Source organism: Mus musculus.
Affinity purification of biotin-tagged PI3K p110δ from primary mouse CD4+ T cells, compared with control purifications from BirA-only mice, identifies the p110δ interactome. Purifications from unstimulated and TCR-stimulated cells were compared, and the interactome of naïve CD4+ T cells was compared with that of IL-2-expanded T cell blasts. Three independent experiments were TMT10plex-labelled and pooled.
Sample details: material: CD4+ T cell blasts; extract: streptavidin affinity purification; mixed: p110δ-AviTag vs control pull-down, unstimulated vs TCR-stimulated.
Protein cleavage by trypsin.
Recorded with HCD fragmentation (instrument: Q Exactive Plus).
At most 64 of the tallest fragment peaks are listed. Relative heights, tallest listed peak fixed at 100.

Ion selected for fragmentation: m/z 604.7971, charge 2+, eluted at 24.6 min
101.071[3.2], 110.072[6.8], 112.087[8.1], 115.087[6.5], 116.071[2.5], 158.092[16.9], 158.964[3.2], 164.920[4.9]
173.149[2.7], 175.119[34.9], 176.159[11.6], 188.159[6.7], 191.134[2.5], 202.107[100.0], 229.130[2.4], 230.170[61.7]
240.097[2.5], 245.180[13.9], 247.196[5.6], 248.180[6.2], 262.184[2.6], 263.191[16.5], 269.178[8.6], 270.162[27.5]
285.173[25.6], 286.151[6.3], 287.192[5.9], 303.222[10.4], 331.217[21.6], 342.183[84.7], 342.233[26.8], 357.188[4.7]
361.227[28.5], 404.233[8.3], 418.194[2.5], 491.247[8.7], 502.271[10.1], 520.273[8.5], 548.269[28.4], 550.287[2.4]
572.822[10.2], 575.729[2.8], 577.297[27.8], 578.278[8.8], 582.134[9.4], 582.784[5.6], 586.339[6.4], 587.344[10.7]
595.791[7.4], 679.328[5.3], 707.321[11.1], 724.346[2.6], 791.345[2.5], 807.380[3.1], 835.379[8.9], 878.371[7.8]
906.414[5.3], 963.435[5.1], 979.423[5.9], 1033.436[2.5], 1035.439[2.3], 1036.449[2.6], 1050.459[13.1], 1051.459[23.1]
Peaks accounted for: y1 +R at 175.119, y5 at 502.271, y7 +C(cam)E at 791.345, y8 +S at 878.371, b1 +(tmt)-T at 331.217, b3 +SC(cam) at 578.278, b4 +E at 707.321, b5 +Q at 835.379, b6 +A at 906.414, b7 +G at 963.435, y1-NH3 at 158.092, y2-NH3 at 229.130, y3-NH3 at 286.151, y4-NH3 at 357.188, a1 at 303.222, a3 at 550.287, a4 at 679.328, a5 at 807.380, prec-H2O++ at 595.791, Imm-Q at 101.071, Imm-R-NH3 at 112.087, tag ion at 230.170
Sequences that fit: {"(tmt)-TSC(cam)EQAGAR": "99%"}
Precursor mass error: -1.8 ppm | Source protein: SUN domain-containing protein 1 (Sun1, Q9D666) | Residues: 633-641 | Protein's organism: Mus musculus | Neutral mass: 1207.580 Da